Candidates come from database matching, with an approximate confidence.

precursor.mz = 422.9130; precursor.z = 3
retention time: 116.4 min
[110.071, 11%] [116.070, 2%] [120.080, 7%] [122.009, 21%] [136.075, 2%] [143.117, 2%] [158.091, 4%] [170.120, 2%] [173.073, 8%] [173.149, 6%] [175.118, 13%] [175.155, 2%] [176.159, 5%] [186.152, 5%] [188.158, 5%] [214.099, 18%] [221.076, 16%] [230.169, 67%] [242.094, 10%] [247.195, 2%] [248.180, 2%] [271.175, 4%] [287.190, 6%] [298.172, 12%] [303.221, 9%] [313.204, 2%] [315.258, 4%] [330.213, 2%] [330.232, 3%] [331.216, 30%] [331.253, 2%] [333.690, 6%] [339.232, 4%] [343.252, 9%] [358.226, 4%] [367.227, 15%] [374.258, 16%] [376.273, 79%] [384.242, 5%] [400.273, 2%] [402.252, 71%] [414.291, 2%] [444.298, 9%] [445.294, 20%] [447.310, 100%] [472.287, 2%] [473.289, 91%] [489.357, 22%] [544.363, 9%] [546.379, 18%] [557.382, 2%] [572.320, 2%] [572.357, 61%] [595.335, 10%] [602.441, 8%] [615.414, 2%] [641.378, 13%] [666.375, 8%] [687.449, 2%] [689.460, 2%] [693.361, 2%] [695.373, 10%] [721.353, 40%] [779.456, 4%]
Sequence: [+229.1629]-TAAVC[+45.9877]VAK[+229.1629] [near certain]
Theoretical neutral mass: 1265.7241 Da
Precursor mass error: -5.5 ppm
Explained intensity: 67%
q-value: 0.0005
Peak assignments: 447.310 y2, 473.289 b3, 376.273 y1, 402.252 b2, 230.169 intact tag, 572.357 b4, 721.353 b5, 331.216 b1, 445.294 a3, 546.379 y3, 374.258 a2, 695.373 y4, 544.363 a4, 303.221 a1, 384.242 b2-H2O, 693.361 a5

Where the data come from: Organisms in this study: Mus musculus and Rattus norvegicus. Digestion was done with trypsin. Note that the instrument was Q Exactive HF.